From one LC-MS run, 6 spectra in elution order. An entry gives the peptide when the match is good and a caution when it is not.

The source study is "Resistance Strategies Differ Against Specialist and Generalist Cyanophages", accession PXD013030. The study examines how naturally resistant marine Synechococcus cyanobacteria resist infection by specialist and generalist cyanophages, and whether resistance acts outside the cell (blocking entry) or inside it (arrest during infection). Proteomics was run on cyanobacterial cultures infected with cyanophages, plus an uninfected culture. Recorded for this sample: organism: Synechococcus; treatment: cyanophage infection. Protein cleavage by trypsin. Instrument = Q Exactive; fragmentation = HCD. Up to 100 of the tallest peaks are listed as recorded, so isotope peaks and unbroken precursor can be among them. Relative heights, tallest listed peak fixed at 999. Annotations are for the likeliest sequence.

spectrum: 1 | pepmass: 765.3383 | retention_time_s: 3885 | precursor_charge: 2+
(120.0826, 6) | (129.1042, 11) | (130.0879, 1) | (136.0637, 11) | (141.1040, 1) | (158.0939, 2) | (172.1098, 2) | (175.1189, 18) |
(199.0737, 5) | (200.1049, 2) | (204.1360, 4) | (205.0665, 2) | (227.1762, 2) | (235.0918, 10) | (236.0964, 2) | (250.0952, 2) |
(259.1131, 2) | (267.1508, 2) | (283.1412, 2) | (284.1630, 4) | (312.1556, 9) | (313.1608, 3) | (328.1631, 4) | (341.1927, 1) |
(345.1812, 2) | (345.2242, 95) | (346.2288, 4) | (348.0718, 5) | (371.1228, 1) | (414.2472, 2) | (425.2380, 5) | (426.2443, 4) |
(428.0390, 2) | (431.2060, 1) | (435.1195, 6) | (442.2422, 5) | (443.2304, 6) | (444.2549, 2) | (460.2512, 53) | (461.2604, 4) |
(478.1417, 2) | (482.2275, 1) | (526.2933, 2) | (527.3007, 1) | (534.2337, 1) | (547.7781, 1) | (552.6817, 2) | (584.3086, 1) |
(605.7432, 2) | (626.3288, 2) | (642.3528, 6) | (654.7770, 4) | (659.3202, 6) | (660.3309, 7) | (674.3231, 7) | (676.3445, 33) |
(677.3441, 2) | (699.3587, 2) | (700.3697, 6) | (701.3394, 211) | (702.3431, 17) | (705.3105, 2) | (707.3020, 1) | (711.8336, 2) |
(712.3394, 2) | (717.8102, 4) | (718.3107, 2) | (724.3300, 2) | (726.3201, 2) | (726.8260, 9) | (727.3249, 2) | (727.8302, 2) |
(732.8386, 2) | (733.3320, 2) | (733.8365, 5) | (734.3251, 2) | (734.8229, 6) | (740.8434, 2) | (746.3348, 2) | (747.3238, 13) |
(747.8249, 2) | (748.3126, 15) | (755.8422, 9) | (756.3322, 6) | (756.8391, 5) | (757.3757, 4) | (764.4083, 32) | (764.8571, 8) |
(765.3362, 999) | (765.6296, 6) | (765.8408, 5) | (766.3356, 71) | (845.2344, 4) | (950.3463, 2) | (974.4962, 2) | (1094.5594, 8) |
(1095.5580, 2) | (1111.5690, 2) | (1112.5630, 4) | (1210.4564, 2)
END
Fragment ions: no assignments
Top hit: unidentified

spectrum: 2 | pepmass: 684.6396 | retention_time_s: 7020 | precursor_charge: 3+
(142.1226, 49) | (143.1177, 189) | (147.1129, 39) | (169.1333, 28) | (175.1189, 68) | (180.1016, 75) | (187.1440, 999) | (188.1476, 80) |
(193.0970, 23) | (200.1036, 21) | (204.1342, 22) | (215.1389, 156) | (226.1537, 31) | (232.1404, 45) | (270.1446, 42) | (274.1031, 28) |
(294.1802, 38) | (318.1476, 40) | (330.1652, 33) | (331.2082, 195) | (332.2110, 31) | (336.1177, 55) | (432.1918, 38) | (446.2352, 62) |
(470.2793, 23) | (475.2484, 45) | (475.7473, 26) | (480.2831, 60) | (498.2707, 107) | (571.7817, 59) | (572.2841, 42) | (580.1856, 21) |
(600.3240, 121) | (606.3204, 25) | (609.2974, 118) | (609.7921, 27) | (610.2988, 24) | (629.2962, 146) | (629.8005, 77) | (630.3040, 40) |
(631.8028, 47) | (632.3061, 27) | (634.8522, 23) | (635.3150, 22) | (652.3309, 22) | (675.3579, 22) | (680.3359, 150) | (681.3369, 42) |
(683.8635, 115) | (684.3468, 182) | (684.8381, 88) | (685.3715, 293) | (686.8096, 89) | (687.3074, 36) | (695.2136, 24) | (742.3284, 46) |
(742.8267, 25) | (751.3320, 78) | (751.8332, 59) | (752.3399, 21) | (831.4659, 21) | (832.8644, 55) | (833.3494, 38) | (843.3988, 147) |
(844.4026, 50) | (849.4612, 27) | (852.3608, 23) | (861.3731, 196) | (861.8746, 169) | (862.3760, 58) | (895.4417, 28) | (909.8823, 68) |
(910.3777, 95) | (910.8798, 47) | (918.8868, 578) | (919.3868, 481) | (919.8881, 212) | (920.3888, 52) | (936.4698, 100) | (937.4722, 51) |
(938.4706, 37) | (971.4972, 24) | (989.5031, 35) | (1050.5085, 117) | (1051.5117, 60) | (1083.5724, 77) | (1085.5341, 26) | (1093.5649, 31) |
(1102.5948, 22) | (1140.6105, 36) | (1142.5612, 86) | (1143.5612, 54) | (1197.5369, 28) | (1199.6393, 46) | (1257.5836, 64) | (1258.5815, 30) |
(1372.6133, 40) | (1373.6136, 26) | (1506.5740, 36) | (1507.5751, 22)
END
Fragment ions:
y1 +R	175.1189
y2 +G	232.1404
y3 +V	331.2082
y4 +D	446.2352
y5 +Y	609.2974
y6 +A	680.3359
y7 +Y	843.3988
y8 +K	971.4972
y9 +N	1085.5341
y10 +G	1142.5612
y10++	571.7817
y11 +N[+0.9840]	1257.5836
y11++	629.2962
y12 +D	1372.6133
y12++	686.8096
y13++ +E	751.3320
y14++ +Y	832.8644
y15++ +G	861.3731
y16++ +D	918.8868
b2 +TI	215.1389
b3 +D	330.1652
b16++	910.3777
y13-H2O++	742.3284
y15-H2O++	852.3608
y16-H2O++	909.8823
a2	187.1440
int(DGY)	336.1177
a2 isotope	188.1476
y3 isotope	332.2110
y10++ isotope	572.2841
y5 isotope	610.2988
y11++ isotope	629.8005
y11++ 2nd isotope	630.3040
y6 isotope	681.3369
y12++ isotope	687.3074
y13-H2O++ isotope	742.8267
y13++ isotope	751.8332
y13++ 2nd isotope	752.3399
y7 isotope	844.4026
y15++ isotope	861.8746
y15++ 2nd isotope	862.3760
b16++ isotope	910.8798
y16++ isotope	919.3868
y16++ 2nd isotope	919.8881
y16++ 3rd isotope	920.3888
y10 isotope	1143.5612
y11 isotope	1258.5815
y12 isotope	1373.6136
Top hit: TIDGYEDN[+0.9840]GNKYAYDVGR via the M+1 peak (90%)
PTMs: deamidation on N8; Elemental formula: C88H127N23O34; Calculated monoisotopic mass: 2049.8916 Da; Matched intensity: 66%

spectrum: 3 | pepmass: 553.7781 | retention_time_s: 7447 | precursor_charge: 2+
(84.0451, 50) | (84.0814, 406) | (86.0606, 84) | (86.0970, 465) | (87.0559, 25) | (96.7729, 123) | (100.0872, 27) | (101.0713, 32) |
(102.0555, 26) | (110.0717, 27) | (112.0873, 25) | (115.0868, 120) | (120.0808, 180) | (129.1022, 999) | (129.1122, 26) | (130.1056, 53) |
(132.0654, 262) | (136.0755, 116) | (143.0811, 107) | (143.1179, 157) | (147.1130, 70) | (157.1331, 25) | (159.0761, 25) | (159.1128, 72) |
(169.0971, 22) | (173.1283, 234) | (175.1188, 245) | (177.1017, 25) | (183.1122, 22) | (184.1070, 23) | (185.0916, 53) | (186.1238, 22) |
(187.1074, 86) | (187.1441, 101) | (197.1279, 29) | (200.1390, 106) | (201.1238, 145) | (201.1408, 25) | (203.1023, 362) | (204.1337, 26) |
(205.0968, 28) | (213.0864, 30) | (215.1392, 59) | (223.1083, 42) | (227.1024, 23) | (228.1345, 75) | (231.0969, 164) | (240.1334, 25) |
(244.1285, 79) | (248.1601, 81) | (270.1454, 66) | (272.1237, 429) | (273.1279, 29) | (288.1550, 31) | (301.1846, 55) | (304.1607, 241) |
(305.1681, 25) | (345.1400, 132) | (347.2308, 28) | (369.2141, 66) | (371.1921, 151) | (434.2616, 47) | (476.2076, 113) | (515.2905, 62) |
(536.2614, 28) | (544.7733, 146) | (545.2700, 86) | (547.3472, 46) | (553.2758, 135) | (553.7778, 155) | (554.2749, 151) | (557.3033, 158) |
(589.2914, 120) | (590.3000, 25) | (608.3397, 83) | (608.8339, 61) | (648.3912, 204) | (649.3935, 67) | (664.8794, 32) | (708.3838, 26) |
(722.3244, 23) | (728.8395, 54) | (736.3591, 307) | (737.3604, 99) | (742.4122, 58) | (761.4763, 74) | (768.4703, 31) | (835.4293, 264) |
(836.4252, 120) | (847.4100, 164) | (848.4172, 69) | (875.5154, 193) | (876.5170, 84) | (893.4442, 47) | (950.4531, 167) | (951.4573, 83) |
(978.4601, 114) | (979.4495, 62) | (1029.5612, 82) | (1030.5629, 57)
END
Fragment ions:
y1 +R	175.1188
y2 +E	304.1607
y4 +GD	476.2076
y5 +L	589.2914
y6 +F	736.3591
y7 +V	835.4293
y8 +D	950.4531
b2 +[+57.0215]-VD	272.1237
b3 +V	371.1921
a1	129.1022
a2	244.1285
prec-H2O++	544.7733
prec++	553.7778
immonium E-H2O	84.0451
immonium L/I	86.0970
immonium E	102.0555
immonium R-NH3	112.0873
immonium F	120.0808
immonium R	129.1122
a1 isotope	130.1056
b2 isotope	273.1279
prec-H2O++ isotope	545.2700
prec++ isotope	554.2749
y5 isotope	590.3000
y6 isotope	737.3604
y7 isotope	836.4252
y8 isotope	951.4573
Top hit: [+57.0215]-VDVFLGDER (85%); else anything else (15%)
PTMs: carbamidomethylation on the N-terminus; Elemental formula: C48H75N13O17; Calculated monoisotopic mass: 1105.5404 Da; Matched intensity: 45%

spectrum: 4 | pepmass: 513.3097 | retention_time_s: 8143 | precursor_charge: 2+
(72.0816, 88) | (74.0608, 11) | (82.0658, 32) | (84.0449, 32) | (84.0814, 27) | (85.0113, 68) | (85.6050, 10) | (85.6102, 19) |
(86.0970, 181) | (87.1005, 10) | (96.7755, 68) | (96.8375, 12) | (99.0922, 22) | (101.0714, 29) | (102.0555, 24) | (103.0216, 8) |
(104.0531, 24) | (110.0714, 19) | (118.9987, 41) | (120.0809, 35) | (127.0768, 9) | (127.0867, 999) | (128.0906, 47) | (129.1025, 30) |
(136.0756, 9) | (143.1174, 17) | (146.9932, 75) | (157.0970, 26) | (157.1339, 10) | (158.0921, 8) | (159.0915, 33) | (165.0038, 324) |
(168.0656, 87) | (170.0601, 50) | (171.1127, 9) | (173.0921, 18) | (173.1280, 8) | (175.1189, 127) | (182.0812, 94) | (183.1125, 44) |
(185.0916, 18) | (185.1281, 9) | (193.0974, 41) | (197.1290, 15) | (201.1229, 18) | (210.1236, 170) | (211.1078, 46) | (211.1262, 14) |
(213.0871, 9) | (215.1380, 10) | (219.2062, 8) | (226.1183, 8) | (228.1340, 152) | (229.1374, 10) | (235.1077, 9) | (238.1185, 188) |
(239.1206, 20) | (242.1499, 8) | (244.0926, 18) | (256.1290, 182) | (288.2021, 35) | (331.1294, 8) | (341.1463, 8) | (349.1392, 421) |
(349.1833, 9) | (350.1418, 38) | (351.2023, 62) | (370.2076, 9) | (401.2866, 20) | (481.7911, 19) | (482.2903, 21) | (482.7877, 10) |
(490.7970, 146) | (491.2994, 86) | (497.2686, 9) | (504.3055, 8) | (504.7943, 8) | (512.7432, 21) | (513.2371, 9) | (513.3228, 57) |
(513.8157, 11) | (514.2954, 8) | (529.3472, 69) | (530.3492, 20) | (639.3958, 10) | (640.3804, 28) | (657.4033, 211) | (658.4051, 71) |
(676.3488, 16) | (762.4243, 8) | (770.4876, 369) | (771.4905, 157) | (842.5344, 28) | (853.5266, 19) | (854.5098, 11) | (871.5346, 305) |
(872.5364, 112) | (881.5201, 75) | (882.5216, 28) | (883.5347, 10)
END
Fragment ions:
y1 +R	175.1189
y2 +I	288.2021
y3 +L	401.2866
y4 +Q	529.3472
y5 +Q	657.4033
y6 +I	770.4876
y7 +T	871.5346
b2 +[+57.0215]-PT	256.1290
b4 +IQ	497.2686
y1-NH3	158.0921
y5-NH3	640.3804
y7-H2O	853.5266
y7-NH3	854.5098
b2-H2O	238.1185
b3-H2O	351.2023
a1	127.0867
a2	228.1340
prec-H2O++	504.3055
prec-NH3++	504.7943
int(TI-H2O)	197.1290
int(TI)	215.1380
int(IQ)	242.1499
int(IQQ)	370.2076
immonium T	74.0608
immonium Q-NH3	84.0449
immonium L/I	86.0970
immonium Q	101.0714
immonium L/I isotope	87.1005
a1 isotope	128.0906
a2 isotope	229.1374
b2-H2O isotope	239.1206
y4 isotope	530.3492
y5 isotope	658.4051
y6 isotope	771.4905
y7 isotope	872.5364
Top hit: [+57.0215]-PTIQQLIR (80%); else anything else (20%)

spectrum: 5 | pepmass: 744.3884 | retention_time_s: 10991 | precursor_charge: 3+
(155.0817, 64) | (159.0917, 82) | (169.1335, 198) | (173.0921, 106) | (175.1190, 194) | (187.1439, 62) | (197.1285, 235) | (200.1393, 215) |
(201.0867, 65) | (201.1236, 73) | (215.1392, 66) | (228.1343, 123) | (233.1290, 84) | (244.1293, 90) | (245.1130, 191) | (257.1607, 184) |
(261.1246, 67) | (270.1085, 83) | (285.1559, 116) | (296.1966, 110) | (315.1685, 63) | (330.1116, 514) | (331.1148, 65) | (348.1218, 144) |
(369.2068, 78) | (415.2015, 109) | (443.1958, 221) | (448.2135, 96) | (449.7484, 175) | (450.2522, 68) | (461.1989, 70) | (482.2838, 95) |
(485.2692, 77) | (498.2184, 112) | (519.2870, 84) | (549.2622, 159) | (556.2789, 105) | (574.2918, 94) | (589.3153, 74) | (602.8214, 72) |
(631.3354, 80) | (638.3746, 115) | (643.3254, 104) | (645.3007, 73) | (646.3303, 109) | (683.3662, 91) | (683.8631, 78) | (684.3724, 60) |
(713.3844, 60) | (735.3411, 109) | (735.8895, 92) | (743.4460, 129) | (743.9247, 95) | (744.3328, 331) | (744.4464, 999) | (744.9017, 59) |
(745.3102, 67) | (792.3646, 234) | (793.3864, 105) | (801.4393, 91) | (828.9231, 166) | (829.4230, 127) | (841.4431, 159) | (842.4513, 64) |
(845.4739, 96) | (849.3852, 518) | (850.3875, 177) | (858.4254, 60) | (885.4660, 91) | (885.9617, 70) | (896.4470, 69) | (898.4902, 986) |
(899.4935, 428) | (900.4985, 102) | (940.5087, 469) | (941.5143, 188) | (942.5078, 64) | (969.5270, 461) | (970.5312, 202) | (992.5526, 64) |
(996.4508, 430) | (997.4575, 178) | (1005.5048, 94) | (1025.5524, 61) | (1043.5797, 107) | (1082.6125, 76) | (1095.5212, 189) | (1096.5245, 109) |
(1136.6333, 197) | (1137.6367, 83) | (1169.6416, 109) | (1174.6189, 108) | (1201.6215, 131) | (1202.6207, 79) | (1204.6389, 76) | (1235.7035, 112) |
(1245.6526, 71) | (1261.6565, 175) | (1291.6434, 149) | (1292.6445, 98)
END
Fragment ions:
y1 +R	175.1190
y4 +SAS[+27.9949]	448.2135
y5 +T	549.2622
y6 +W	735.3411
y7 +G	792.3646
y8 +G	849.3852
y9 +F	996.4508
y10 +V	1095.5212
y12 +PV	1291.6434
y12++	646.3303
b6	713.3844
b7 +Q	841.4431
b8 +V	940.5087
b9++ +P	519.2870
b10 +V	1136.6333
b11 +V	1235.7035
b3-H2O++	169.1335
int(VPV)	296.1966
immonium W	159.0917
b7 isotope	842.4513
y8 isotope	850.3875
b8 isotope	941.5143
y9 isotope	997.4575
y10 isotope	1096.5245
b10 isotope	1137.6367
y12 isotope	1292.6445
Top hit: KLIDQDQVPVVFGGWTSAS[+27.9949]R (45%); else KLIDQDQVPVVFGGWTS[+27.9949]ASR (40%); else anything else (15%)

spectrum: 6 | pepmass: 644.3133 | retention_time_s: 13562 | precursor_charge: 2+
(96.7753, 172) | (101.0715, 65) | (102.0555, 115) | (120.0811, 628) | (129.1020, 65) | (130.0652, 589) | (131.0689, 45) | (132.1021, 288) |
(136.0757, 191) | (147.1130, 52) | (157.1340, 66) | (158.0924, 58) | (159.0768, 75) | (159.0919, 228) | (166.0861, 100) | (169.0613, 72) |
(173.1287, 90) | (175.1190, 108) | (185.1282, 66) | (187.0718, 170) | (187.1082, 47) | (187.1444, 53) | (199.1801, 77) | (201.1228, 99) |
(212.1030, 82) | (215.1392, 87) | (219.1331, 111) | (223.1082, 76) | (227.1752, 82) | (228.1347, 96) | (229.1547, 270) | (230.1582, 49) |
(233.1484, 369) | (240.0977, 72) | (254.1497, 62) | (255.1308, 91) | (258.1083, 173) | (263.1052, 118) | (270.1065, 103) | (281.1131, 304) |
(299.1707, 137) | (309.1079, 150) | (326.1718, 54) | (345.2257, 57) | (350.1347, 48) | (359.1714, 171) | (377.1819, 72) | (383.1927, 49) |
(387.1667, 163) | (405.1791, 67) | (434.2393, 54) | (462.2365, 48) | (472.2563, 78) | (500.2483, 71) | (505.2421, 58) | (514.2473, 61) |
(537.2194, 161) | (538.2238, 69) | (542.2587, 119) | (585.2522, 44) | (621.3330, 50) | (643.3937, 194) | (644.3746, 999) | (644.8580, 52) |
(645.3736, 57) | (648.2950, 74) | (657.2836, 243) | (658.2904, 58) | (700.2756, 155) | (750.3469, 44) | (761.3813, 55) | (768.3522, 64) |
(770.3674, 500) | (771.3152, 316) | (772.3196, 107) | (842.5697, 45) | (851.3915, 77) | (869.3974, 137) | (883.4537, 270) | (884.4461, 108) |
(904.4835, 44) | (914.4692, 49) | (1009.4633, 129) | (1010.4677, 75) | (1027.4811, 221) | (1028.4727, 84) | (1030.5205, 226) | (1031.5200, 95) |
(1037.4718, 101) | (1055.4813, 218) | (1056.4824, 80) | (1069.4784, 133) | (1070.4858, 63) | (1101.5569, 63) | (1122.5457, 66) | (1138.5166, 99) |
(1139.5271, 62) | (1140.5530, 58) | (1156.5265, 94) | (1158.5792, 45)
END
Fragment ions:
y1 +L	132.1021
y2 +T	233.1484
y5 +D[+21.9819]TW	657.2836
y6 +L	770.3674
y7 +I	883.4537
y8 +F	1030.5205
y9 +A	1101.5569
y10 +G	1158.5792
b2 +EG	187.0718
b3 +A	258.1083
b4 +F	405.1791
b7 +ILD[+21.9819]	768.3522
b8 +T	869.3974
b9 +W	1055.4813
b10 +T	1156.5265
y2-H2O	215.1392
b2-H2O	169.0613
b3-H2O	240.0977
b4-H2O	387.1667
b5-H2O	500.2483
b7-H2O	750.3469
b8-H2O	851.3915
b9-H2O	1037.4718
b10-H2O	1138.5166
a1	102.0555
a2	159.0768
a4	377.1819
a9	1027.4811
int(IL-CO)	199.1801
int(IL)	227.1752
int(LD[+21.9819]TW)	538.2238
immonium F	120.0811
immonium W	159.0919
y5 isotope	658.2904
y8 isotope	1031.5200
b9 isotope	1056.4824
b10-H2O isotope	1139.5271
Top hit: EGAFILDTWTL and a sodium ion in place of a proton (+21.982 Da), position not fixed by the fragments (90%)